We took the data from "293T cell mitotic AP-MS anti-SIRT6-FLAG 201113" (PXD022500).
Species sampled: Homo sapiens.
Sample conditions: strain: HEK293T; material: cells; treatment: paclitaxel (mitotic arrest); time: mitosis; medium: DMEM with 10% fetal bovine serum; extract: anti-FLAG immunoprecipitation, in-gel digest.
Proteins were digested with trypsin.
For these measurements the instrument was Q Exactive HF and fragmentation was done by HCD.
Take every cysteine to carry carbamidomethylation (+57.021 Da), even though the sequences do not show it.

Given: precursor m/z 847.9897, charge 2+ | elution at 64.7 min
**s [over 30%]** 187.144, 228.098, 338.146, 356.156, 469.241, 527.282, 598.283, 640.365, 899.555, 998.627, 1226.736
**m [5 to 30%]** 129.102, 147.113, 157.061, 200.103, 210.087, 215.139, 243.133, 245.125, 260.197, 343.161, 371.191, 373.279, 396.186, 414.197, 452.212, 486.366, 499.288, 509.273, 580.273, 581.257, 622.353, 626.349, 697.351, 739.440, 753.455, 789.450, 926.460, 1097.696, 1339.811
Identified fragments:
  147.113 y(1)
  260.197 y(2)
  373.279 y(3)
  486.366 y(4)
  899.555 y(9)
  998.627 y(10)
  1097.696 y(11)
  1226.736 y(12)
  1339.811 y(13)
  157.061 b(1)
  228.098 b(2)
  356.156 b(3)
  469.241 b(4)
  598.283 b(5)
  697.351 b(6)
  129.102 y(1)-H2O
  210.087 b(2)-H2O
  338.146 b(3)-H2O
  452.212 b(4)-NH3
  580.273 b(5)-H2O
  581.257 b(5)-NH3
  200.103 a(2)
  215.139 IE-CO internal
  243.133 IE internal
  343.161 PSAS internal
  371.191 QIE internal
  414.197 PSASA internal
  527.282 PSASAL internal
Match: (+27.99)-QAQIEVVPSASALIIK
How sure: probable
Elemental formula: C76H131N19O24
Explained intensity: 81%
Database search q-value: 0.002
Observed mass: 1693.965 Da
Residues the ladder does not order: P8-A12